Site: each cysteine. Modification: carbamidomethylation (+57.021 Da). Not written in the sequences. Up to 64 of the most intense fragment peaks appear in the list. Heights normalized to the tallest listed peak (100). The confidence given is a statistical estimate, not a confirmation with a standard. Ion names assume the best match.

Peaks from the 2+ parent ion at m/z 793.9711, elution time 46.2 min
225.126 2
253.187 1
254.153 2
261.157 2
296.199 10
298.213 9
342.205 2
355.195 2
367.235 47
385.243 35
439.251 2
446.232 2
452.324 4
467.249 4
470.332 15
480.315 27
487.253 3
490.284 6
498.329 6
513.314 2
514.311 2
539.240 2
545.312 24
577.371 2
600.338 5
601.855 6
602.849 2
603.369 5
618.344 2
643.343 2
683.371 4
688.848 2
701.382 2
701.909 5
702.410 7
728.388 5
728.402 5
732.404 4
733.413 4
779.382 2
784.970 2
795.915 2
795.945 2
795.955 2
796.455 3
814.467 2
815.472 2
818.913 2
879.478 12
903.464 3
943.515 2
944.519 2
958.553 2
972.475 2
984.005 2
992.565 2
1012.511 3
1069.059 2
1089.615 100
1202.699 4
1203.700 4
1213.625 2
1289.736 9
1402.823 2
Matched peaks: y9 (1089.615) | b4-H2O (367.235) | b4 (385.243) | b5-H2O (480.315) | y9++ (545.312) | a5 (470.332) | y7 (879.478) | b3 (298.213) | y11 (1289.736) | y12++ isotope (702.410) | y4 (490.284) | b5 (498.329) | y10++ (601.855) | y5 (603.369) | int PIFEI (600.338) | y12++ (701.909) | y10 isotope (1203.700) | y6 (732.404) | y10 (1202.699) | int PIFE (487.253) | y8 (992.565) | y12 (1402.823) | int PIFEIT (701.382) | b6-H2O (577.371) | int IF (261.157) | prec-H2O++ (784.970)
Proposed peptides:
* AILSLPIFEITLEK	0.99
PTMs: none
Calculated monoisotopic mass: 1585.9331 Da
Precursor error: -3.4 ppm
Intensity explained: 78%
Cleavages seen: 9 of 13
Source protein: Formate-dependent phosphoribosylglycinamide formyltransferase (purT, A0AAC9CXQ6)
Protein positions: 296-309
Order not shown by the fragments: A1-I2, T11-K14

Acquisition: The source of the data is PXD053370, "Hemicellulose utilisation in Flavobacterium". Sample origin: Flavobacterium sp. F52. Sample details: strain: DSM2064 (UW101); material: whole cells; medium: minimal A medium with glucose. Proteolysis: trypsin. Mass spectrometer: Orbitrap Fusion.